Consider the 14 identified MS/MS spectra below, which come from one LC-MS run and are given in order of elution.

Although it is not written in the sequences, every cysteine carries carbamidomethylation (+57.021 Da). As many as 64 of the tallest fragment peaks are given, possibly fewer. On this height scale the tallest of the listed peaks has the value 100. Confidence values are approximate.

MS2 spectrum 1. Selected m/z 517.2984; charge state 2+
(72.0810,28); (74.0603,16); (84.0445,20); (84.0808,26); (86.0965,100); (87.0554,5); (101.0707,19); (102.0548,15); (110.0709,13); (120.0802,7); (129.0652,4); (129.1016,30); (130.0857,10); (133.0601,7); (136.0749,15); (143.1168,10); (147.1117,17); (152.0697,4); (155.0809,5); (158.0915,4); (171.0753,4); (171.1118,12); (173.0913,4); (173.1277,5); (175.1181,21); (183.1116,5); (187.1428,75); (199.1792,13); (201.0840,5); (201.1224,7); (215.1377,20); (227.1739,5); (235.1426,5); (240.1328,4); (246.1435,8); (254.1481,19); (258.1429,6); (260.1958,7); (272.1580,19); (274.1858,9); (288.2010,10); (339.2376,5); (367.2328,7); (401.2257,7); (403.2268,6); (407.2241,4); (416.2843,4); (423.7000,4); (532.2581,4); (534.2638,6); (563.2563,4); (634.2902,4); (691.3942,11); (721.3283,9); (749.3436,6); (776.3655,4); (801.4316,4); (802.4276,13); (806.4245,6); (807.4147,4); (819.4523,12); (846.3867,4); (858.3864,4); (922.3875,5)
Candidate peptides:
  TIQSSTGVIK (0.99)
Elemental formula: C44H80N12O16
Theoretical neutral mass: 1032.5815 Da
Precursor error: +0.7 ppm
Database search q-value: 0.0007
Neutral mass: 1032.582 Da
Annotation:
147.11 y1
260.20 y2
416.28 y4
691.39 y7
819.45 y8
215.14 b2
129.10 y1-H2O
130.09 y1-NH3
802.43 y8-NH3
401.23 y8-H2O++
74.06 a1
187.14 a2
240.13 internal TGV-H2O
258.14 internal TGV
72.08 imm V
84.04 imm Q-NH3
84.08 imm K-NH3
86.10 imm L/I
101.07 imm Q

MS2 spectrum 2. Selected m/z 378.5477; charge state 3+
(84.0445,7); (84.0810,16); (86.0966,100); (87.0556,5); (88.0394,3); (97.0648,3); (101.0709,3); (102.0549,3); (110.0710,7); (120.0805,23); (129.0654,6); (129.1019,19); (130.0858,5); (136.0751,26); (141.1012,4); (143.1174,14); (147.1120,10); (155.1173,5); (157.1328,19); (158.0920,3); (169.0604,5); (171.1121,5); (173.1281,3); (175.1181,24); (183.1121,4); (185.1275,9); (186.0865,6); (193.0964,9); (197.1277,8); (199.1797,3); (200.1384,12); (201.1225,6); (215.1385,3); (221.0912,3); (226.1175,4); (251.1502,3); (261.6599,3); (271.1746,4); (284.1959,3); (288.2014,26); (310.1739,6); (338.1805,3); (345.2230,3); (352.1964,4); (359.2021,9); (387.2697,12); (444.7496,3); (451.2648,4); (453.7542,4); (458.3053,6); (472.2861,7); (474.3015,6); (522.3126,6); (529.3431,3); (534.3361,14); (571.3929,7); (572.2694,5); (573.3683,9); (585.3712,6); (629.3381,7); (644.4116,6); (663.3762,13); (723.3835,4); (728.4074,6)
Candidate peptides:
  NIDKEFVIR (0.99)
Elemental formula: C51H84N14O15
Theoretical neutral mass: 1132.6241 Da
Precursor error: -2.5 ppm
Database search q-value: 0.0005
Neutral mass: 1132.621 Da
Annotation:
175.12 y1
288.20 y2
387.27 y3
534.34 y4
663.38 y5
453.75 y7++
158.09 y1-NH3
271.17 y2-NH3
444.75 y7-H2O++
87.06 a1
200.14 a2
84.04 imm E-H2O
84.08 imm K-NH3
86.10 imm L/I
88.04 imm D
102.05 imm E
120.08 imm F

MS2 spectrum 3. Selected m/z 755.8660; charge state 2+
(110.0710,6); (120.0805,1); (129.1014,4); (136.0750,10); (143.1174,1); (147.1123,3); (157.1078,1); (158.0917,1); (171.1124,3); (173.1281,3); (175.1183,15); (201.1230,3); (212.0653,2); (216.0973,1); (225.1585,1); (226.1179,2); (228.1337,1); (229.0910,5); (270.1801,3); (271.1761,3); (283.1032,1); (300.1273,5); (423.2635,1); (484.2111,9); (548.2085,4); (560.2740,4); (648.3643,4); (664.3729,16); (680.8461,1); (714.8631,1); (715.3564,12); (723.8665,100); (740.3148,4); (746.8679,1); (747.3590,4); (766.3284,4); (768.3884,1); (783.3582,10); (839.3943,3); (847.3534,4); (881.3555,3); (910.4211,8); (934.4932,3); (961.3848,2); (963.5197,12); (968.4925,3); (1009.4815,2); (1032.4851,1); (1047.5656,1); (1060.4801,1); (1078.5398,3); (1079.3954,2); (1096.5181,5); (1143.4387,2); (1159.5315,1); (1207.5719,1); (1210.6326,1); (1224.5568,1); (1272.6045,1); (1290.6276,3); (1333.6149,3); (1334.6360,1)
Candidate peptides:
  RM[Oxidation]EDALDNYVIR (0.90)
Elemental formula: C63H103N19O22S
Theoretical neutral mass: 1509.7246 Da
Precursor error: -4.7 ppm
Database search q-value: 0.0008
Neutral mass: 1509.717 Da
Annotation:
175.12 y1
664.37 y5
963.52 y8
1078.54 y9
1207.57 y10
548.21 b4
847.35 b7
961.38 b8
157.11 y1-H2O
158.09 y1-NH3
271.18 y2-NH3
1290.63 y11-CH4SO
484.21 b4-CH4SO
783.36 b7-CH4SO
1159.53 b10-CH4SO
1272.60 b11-CH4SO
723.87 parent-CH4SO++
746.87 parent-H2O++
747.36 parent-NH3++
136.08 imm Y
Likely co-fragmented peptide: MGVQSVAVYSEADR, charge 2, m/z 756.36; its peaks: y6 740.31, y8 910.42, y9 1009.48, y10 1096.52

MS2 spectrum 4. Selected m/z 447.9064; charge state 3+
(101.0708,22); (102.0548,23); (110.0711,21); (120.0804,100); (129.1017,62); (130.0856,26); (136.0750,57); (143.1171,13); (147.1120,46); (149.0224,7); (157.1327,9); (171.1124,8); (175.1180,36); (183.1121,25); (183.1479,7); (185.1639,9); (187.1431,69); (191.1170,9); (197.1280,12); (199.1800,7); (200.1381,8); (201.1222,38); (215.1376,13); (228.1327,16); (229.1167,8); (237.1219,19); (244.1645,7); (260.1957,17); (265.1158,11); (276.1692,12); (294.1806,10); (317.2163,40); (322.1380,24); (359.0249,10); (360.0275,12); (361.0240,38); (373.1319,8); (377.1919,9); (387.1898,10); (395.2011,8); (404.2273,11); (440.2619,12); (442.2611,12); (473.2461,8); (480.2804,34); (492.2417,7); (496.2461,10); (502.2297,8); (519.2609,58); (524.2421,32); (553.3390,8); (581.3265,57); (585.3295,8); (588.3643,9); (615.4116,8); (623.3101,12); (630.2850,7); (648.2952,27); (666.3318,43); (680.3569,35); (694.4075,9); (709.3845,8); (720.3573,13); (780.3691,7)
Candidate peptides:
  KFQDEITYGLK (0.99)
Elemental formula: C62H96N14O19
Theoretical neutral mass: 1340.6976 Da
Precursor error: -0.2 ppm
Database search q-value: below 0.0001
Neutral mass: 1340.697 Da
Annotation:
147.11 y1
260.20 y2
317.22 y3
480.28 y4
581.33 y5
694.41 y6
276.17 b2
404.23 b3
648.30 b5
129.10 y1-H2O
130.09 y1-NH3
502.23 b4-NH3
630.29 b5-H2O
322.14 internal TYG
373.13 internal QDE
101.07 imm Q
102.05 imm E
120.08 imm F
136.08 imm Y

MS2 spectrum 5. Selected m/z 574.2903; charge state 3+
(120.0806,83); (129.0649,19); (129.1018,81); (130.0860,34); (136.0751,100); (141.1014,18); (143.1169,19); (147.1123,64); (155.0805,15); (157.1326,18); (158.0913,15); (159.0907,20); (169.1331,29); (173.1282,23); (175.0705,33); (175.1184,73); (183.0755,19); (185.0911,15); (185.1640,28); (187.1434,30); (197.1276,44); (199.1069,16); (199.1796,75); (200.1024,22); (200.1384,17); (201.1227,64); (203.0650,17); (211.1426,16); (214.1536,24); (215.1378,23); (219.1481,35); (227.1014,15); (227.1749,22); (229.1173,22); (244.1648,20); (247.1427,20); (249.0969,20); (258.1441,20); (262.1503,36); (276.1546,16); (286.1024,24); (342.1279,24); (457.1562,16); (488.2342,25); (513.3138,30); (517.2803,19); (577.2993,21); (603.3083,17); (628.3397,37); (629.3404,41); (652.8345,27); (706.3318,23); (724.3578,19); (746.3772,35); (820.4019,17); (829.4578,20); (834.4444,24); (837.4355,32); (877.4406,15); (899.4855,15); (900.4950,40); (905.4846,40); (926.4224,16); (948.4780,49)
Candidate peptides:
  DSTLLQDKYEHMLK (0.90)
Elemental formula: C75H121N19O25S
Theoretical neutral mass: 1719.8502 Da
Precursor error: -0.6 ppm
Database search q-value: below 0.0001
Neutral mass: 1719.849 Da
Annotation:
147.11 y1
820.40 y6
652.83 y10++
203.07 b2
129.10 y1-H2O
130.09 y1-NH3
286.10 b3-H2O
175.07 a2
136.08 imm Y

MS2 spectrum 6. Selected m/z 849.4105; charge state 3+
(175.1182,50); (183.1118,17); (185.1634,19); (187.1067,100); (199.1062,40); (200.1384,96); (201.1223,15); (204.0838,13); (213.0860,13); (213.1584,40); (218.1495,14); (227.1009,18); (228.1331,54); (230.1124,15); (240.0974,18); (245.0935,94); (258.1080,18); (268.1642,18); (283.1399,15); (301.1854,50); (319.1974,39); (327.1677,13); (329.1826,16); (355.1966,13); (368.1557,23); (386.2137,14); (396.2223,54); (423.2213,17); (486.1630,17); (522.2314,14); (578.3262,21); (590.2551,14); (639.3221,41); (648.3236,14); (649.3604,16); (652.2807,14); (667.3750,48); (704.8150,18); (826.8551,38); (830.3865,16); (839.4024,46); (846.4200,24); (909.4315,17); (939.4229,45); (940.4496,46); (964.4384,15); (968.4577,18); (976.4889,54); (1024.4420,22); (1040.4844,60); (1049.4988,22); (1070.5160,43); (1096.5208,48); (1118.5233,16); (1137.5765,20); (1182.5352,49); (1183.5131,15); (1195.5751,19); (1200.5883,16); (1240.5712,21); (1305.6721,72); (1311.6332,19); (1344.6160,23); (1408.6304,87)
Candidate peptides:
  NLPAVQTVAPM[Oxidation]PEDSAENM[Oxidation]SITAK (0.90)
Elemental formula: C106H176N28O40S2
Theoretical neutral mass: 2545.2040 Da
Precursor error: +2.2 ppm
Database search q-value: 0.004
Neutral mass: 2545.210 Da
Annotation:
218.15 y2
319.20 y3
909.43 y8
1182.54 y11
1408.63 y13
704.82 y13++
826.86 y15++
228.13 b2
396.22 b4
201.12 y2-NH3
301.19 y3-H2O
1049.50 y10-H2O
1118.52 y11-CH4SO
1344.62 y13-CH4SO
200.14 a2
268.16 internal PAV
329.18 internal VQT

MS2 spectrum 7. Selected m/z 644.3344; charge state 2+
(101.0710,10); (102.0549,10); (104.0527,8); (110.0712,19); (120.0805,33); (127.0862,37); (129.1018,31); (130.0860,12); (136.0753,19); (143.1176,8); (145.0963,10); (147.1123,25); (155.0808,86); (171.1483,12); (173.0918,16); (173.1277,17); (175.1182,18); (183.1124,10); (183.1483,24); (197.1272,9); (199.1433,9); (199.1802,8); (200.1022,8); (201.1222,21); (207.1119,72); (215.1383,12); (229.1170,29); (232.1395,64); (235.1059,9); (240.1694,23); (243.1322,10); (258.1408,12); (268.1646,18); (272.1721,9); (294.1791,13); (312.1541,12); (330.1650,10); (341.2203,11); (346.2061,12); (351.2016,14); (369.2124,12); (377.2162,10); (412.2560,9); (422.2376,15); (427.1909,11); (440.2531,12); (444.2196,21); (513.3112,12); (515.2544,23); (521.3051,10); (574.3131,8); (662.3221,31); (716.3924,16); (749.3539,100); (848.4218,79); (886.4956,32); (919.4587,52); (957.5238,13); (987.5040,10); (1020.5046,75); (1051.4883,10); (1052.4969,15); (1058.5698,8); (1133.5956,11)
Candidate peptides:
  GPITAVSFAPDGR (0.90)
Elemental formula: C57H90N16O18
Theoretical neutral mass: 1286.6619 Da
Precursor error: -5.9 ppm
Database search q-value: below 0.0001
Neutral mass: 1286.654 Da
Annotation:
175.12 y1
232.14 y2
444.22 y4
515.25 y5
662.32 y6
749.35 y7
848.42 y8
919.46 y9
1020.50 y10
1133.60 y11
155.08 b2
268.16 b3
369.21 b4
440.25 b5
427.19 y4-NH3
351.20 b4-H2O
422.24 b5-H2O
521.31 b6-H2O
127.09 a2
240.17 a3
412.26 a5
145.10 internal TA-CO
173.09 internal TA
197.13 internal IT-H2O
207.11 internal SF-CO
215.14 internal IT
235.11 internal SF
120.08 imm F

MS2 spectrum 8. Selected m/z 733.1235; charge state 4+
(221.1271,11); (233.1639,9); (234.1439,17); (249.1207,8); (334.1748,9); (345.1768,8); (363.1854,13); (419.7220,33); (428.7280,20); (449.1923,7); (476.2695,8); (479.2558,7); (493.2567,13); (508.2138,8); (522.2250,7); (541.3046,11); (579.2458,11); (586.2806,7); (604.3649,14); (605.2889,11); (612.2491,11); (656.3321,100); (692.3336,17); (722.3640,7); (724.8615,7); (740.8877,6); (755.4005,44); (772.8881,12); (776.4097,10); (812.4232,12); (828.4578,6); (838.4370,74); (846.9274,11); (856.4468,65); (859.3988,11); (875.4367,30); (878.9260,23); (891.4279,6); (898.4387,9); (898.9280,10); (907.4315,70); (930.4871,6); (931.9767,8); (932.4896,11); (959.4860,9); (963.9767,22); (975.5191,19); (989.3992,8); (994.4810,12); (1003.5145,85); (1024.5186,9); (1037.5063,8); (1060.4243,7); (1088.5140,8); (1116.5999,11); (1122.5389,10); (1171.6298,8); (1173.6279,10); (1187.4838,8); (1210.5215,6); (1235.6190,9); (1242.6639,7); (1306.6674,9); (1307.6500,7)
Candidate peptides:
  RLAAEDVTFIGPDTHAIQAM[Oxidation]GDKIESK (0.99)
Elemental formula: C126H205N35O43S
Theoretical neutral mass: 2928.4651 Da
Precursor error: -0.1 ppm
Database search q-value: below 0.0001
Neutral mass: 2928.465 Da
Annotation:
234.14 y2
363.19 y3
476.27 y4
604.36 y5
776.41 y7
994.48 y9
1122.54 y10
1235.62 y11
1306.67 y12
722.36 y13++
772.89 y14++
878.93 y16++
586.28 y16+++
907.43 y17++
605.29 y17+++
963.98 y18++
1037.51 y19++
541.30 b5
656.33 b6
755.40 b7
856.45 b8
428.73 b8++
1003.51 b9
1116.60 b10
1173.63 b11
345.18 y3-H2O
930.49 y9-CH4SO
1171.63 y11-CH4SO
1242.66 y12-CH4SO
740.89 y14-CH4SO++
846.93 y16-CH4SO++
875.44 y17-CH4SO++
898.44 y17-H2O++
898.93 y17-NH3++
931.98 y18-CH4SO++
838.44 b8-H2O
419.72 b8-H2O++
493.26 b9-H2O++
959.49 b18-H2O++
828.46 a8
975.52 a9
221.13 internal TF-CO
249.12 internal TF
522.23 internal PDTHA

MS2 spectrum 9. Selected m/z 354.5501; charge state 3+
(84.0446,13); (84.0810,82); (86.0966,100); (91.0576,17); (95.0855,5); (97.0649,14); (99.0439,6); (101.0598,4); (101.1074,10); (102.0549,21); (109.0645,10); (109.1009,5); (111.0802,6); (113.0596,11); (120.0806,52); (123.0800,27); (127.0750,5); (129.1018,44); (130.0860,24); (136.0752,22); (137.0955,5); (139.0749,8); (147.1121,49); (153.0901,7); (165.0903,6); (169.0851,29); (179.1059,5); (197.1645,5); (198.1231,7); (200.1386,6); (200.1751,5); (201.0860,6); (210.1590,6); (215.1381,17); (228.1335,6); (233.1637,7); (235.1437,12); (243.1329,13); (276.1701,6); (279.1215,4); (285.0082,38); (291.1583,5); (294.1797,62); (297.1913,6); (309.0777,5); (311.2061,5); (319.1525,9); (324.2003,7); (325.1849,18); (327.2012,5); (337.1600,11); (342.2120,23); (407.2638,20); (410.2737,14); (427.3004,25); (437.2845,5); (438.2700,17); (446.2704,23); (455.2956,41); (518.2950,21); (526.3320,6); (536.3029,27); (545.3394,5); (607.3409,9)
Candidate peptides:
  KVNLAELFK (0.99)
Elemental formula: C50H84N12O13
Theoretical neutral mass: 1060.6281 Da
Precursor error: +0.4 ppm
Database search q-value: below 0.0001
Neutral mass: 1060.628 Da
Annotation:
147.11 y1
294.18 y2
407.26 y3
536.30 y4
607.34 y5
342.21 b3
455.30 b4
526.33 b5
129.10 y1-H2O
130.09 y1-NH3
276.17 y2-H2O
518.30 y4-H2O
210.16 b2-H2O
324.20 b3-H2O
325.18 b3-NH3
437.28 b4-H2O
438.27 b4-NH3
101.11 a1
200.18 a2
427.30 a4
200.14 internal NL-CO
201.09 internal AE
215.14 internal EL-CO
228.13 internal NL
243.13 internal EL
327.20 internal VNL
84.04 imm E-H2O
84.08 imm K-NH3
86.10 imm L/I
102.05 imm E
120.08 imm F

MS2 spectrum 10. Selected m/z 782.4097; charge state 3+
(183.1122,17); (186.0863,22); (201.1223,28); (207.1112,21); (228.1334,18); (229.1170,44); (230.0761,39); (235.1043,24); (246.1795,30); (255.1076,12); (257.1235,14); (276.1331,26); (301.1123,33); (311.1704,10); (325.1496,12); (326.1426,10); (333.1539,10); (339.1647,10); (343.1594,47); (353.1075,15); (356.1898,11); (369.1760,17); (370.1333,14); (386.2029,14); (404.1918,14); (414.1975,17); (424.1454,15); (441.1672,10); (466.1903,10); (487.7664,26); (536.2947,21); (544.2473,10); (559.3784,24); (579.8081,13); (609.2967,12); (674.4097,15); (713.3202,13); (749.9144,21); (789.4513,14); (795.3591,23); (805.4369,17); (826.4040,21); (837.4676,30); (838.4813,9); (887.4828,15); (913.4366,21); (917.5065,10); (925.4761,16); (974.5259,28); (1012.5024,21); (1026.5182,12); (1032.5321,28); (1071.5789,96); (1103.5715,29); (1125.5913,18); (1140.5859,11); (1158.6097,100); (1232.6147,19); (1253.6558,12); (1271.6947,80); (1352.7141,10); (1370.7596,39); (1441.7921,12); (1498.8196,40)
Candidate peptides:
  LDNASAFQGAVISPHYDSLLVK (0.99)
Elemental formula: C106H165N27O33
Theoretical neutral mass: 2344.2063 Da
Precursor error: +0.4 ppm
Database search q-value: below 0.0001
Neutral mass: 2344.207 Da
Annotation:
246.18 y2
559.38 y5
674.41 y6
837.47 y7
974.53 y8
487.77 y8++
1071.58 y9
536.29 y9++
1158.61 y10
579.81 y10++
1271.69 y11
1370.76 y12
1441.79 y13
1498.82 y14
749.91 y14++
887.48 y16++
229.12 b2
343.16 b3
414.20 b4
805.44 y15-NH3++
325.15 b3-H2O
201.12 a2
386.20 a4
186.09 internal NA
228.13 internal GAV
230.08 internal DN
257.12 internal QGA
276.13 internal FQ
301.11 internal DNA
333.15 internal FQG
356.19 internal QGAV
404.19 internal AFQG
713.32 internal PHYDSL

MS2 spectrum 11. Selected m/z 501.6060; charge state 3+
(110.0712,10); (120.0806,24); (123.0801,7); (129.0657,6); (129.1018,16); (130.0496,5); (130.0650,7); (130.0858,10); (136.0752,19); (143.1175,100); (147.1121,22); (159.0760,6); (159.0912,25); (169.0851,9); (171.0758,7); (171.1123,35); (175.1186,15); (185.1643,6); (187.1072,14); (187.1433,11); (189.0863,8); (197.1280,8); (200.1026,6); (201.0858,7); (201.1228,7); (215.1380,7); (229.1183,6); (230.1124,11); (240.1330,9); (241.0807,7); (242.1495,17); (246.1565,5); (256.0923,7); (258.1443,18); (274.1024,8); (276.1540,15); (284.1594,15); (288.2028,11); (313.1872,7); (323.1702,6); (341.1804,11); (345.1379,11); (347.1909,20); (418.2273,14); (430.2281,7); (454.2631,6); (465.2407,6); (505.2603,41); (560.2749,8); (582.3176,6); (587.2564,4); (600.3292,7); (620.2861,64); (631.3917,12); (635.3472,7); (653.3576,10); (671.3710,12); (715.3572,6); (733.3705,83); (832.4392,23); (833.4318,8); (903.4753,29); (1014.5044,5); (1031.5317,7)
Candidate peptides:
  GLSTLQAVLDSAAEK (0.99)
Elemental formula: C64H111N17O24
Theoretical neutral mass: 1501.7988 Da
Precursor error: -1.7 ppm
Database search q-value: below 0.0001
Neutral mass: 1501.796 Da
Annotation:
147.11 y1
276.15 y2
347.19 y3
418.23 y4
505.26 y5
620.29 y6
733.37 y7
832.44 y8
903.48 y9
1031.53 y10
171.11 b2
258.14 b3
600.33 b6
671.37 b7
129.10 y1-H2O
130.09 y1-NH3
715.36 y7-H2O
1014.50 y10-NH3
240.13 b3-H2O
341.18 b4-H2O
454.26 b5-H2O
582.32 b6-H2O
653.36 b7-H2O
143.12 a2
159.08 internal SA
171.08 internal ST-H2O
187.14 internal TL-CO
189.09 internal ST
197.13 internal TL-H2O
200.10 internal QA
201.09 internal AE
201.12 internal LS
215.14 internal TL
229.12 internal LD
230.11 internal SAA
242.15 internal LQ
256.09 internal DSA-H2O
274.10 internal DSA
313.19 internal LQA
345.14 internal DSAA
430.23 internal STLQ

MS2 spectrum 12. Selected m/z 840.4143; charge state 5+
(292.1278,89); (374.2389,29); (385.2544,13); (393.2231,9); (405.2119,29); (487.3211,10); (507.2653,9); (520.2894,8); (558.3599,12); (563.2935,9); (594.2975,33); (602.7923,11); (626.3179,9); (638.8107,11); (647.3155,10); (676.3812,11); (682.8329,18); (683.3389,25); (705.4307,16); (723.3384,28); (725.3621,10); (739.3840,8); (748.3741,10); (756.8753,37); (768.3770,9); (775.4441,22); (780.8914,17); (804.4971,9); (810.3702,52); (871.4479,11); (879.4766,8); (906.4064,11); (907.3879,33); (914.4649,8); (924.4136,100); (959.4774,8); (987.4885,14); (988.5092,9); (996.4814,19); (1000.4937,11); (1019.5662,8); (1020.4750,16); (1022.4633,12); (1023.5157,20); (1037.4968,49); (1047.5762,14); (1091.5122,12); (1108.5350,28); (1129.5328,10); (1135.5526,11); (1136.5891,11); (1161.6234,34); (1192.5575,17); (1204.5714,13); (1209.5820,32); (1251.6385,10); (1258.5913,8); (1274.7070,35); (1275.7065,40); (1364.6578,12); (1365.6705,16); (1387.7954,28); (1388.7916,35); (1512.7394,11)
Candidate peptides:
  AALPSHVVTM[Oxidation]LDNFPTNLHPM[Oxidation]SQLSAAITALNSESNFAR (0.90)
Elemental formula: C182H289N51O59S2
Theoretical neutral mass: 4197.0623 Da
Precursor error: -6.5 ppm
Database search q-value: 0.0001
Neutral mass: 4197.035 Da
Annotation:
393.22 y3
507.27 y4
594.30 y5
723.34 y6
810.37 y7
924.41 y8
1037.50 y9
1108.54 y10
1209.58 y11
676.38 b7
775.44 b8
1023.52 b10
1251.64 b12
626.32 b12++
1365.67 b13
683.34 b13++
1512.74 b14
756.88 b14++
959.48 b27+++
906.41 y8-H2O
907.39 y8-NH3
1020.48 y9-NH3
1091.51 y10-NH3
1192.56 y11-NH3
1258.59 b23-H2O++
520.29 internal PSHVV
563.29 internal PTNLH

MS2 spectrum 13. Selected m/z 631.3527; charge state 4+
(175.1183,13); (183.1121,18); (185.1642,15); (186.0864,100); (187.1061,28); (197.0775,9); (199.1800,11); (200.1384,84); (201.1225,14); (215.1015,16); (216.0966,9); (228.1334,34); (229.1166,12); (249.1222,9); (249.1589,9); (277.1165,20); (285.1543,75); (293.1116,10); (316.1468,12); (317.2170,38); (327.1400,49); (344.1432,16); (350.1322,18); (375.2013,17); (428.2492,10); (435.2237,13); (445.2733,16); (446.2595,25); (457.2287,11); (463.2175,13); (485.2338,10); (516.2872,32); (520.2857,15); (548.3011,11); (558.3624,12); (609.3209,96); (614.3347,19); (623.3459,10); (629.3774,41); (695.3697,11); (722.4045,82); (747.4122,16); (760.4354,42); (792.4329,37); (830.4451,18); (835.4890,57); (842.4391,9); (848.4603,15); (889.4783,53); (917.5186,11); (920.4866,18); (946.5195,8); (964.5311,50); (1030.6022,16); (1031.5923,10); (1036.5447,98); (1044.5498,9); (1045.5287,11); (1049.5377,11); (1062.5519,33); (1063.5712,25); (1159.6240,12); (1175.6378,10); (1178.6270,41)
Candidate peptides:
  GQVLPAHTLLNTVDVELIYEGIK (0.99)
Elemental formula: C115H188N28O35
Theoretical neutral mass: 2521.3792 Da
Precursor error: +1.0 ppm
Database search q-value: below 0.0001
Neutral mass: 2521.382 Da
Annotation:
317.22 y3
446.26 y4
609.32 y5
722.40 y6
835.49 y7
964.53 y8
1178.63 y10
186.09 b2
285.15 b3
917.52 b9
1030.60 b10
623.35 b12++
428.25 y4-H2O
946.52 y8-H2O
316.15 internal TVD
344.14 internal DVE
350.13 internal YEG
457.23 internal DVEL
463.22 internal IYEG
520.29 internal PAHTL
Likely co-fragmented peptide: QNLEPLFEQYINNLR, charge 3, m/z 630.99; its peaks: y1 175.12, b4 485.23, y4 516.29, b6 695.37, y6 792.43, b7 842.44, y7 920.49, y8 1049.54

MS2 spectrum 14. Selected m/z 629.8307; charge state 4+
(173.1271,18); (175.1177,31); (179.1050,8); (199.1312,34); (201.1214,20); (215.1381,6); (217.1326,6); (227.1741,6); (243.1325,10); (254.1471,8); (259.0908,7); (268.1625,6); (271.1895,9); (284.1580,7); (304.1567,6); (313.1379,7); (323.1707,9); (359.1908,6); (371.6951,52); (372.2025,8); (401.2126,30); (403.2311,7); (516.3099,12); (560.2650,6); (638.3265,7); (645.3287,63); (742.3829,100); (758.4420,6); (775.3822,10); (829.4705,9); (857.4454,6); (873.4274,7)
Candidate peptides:
  LSTVASTDILATVLEEMPPFPER (0.90)
Elemental formula: C112H182N26O37S
Theoretical neutral mass: 2515.2880 Da
Precursor error: +2.3 ppm
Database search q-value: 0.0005
Neutral mass: 2515.294 Da
Annotation:
175.12 y1
304.16 y2
401.21 y3
645.33 y5
323.17 y5++
742.38 y6
371.70 y6++
873.43 y7
201.12 b2
775.38 b8
284.16 b3-H2O
173.13 a2
215.14 internal LE-CO
227.17 internal IL
243.13 internal LE
259.09 internal EE
359.19 internal STVA

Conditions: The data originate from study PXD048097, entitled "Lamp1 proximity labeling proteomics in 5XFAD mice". Organism: Mus musculus. Proximity labeling proteomics was used to identify the proteome of plaque-associated axonal spheroids in Alzheimer's disease model mice. Brain sections from 5XFAD mice were labeled using Lamp1 as the bait and compared with a control labeling reaction. The sample: treatment: proximity labeling with Lamp1 bait. Enzymatic digestion was performed using trypsin. MS instrument: Q Exactive | fragmentation: HCD.